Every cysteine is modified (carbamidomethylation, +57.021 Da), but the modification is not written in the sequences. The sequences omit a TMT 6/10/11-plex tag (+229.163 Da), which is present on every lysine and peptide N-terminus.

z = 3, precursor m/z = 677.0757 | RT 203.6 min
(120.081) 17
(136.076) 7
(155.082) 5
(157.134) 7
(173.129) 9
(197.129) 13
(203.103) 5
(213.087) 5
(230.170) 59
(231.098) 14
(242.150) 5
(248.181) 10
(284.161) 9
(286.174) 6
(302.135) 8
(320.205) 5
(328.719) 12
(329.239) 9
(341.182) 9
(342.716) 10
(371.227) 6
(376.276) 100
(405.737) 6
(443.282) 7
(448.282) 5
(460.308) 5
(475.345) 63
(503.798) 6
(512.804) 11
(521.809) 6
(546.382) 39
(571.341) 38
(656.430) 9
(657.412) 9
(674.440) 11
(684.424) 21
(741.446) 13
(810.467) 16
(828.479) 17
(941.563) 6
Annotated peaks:
ion	m/z
y1+ +K	376.276
y2+ +V	475.345
y3+ +A	546.382
y4+ +Q	674.440
b1+ +V	329.239
b2+ +N	443.282
b3+ +Q	571.341
b4+ +I	684.424
b5+ +G	741.446
b6+ +S	828.479
b7+ +I	941.563
y4-H2O+	656.430
y4-NH3+	657.412
b6-H2O+	810.467
int TE-CO	203.103
int TE-H2O	213.087
int TE	231.098
int QI	242.150
int TEA	302.135
int IGSI	371.227
tag ion	230.170
Best match: VNQIGSITEAIQAVK (99%)
Precursor error: +3.3 ppm
Share of listed intensity explained: 74%
Bond coverage: 11 of 14
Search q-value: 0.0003
Species: Emiliania huxleyi
Measured neutral mass: 2028.205 Da
Residues the ladder does not order: T8-I11

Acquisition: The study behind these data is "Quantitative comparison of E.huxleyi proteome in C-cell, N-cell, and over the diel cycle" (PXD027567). The analysed material came from Emiliania huxleyi. Proteins were digested with trypsin. Spectra from Q Exactive HF, fragmentation method HCD.